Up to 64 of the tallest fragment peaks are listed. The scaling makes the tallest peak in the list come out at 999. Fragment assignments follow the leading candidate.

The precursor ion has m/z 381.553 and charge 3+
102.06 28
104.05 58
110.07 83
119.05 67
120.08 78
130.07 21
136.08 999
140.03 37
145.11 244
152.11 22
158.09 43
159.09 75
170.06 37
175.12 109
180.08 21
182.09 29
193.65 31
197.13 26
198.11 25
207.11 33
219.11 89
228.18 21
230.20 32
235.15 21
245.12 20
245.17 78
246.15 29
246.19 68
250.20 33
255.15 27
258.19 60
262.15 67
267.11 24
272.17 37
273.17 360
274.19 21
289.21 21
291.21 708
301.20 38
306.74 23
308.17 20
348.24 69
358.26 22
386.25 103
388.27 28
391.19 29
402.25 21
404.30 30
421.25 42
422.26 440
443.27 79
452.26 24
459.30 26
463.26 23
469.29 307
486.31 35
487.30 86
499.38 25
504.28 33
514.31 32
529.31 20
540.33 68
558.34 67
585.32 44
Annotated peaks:
291.21,y1 +K[+144.1021]
422.26,y2 +M
585.32,y3 +Y
273.17,b1 +[+144.1021]-Q
386.25,b2 +L
487.30,b3 +T
558.34,b4 +A
274.19,y1-NH3
469.29,b3-H2O
540.33,b4-H2O
245.17,a1
358.26,a2
459.30,a3
104.05,imm M
136.08,imm Y
145.11,whole tag
Best candidate: [+144.1021]-QLTAYMK[+144.1021]
Probability: 0.99
Elemental formula: C46[13C]6H87N11[15N]2O13S
Calculated mass: 1141.6409 Da
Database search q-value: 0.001
Species: Mus musculus
Precursor neutral mass: 1141.637 Da
Residues the ladder does not order: none

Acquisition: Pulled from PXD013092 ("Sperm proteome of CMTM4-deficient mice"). The biological material was derived from Mus musculus. Sample details: material: sperm; itraq mix: Cmtm4 knockout and wild type. Digestion protease: trypsin. Tandem mass spectra were obtained on Q Exactive.